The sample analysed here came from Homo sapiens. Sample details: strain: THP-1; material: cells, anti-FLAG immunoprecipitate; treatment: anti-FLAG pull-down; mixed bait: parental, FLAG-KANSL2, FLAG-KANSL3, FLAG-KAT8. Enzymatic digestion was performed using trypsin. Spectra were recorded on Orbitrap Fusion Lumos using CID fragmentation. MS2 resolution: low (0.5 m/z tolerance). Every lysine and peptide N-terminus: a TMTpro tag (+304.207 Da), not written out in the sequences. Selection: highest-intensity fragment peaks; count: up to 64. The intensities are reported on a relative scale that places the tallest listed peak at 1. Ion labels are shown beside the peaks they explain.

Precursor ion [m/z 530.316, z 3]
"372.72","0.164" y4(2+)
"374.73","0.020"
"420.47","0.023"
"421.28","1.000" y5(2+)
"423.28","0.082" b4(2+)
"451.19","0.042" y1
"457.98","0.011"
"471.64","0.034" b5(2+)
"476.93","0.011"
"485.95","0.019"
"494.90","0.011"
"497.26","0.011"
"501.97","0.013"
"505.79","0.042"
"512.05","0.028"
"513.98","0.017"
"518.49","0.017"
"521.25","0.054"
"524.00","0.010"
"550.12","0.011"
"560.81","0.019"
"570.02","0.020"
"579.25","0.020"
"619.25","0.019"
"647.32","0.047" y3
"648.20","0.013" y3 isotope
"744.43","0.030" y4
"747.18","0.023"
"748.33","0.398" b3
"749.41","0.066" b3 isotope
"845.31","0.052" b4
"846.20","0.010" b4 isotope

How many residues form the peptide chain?
Residues: 8.

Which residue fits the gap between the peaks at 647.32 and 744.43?
Observed difference: 97.11. Matching residue: proline (P). Residue mass: 97.05.

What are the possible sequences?
WQEPPPVK
Certainty: 99%
Alternative assignments: none

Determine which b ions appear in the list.
b3, b4 and b5.

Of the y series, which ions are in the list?
y1, y3, y4 and y5.

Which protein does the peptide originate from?
U4/U6 small nuclear ribonucleoprotein Prp31 (PRPF31, Q8WWY3), residues 331 to 338.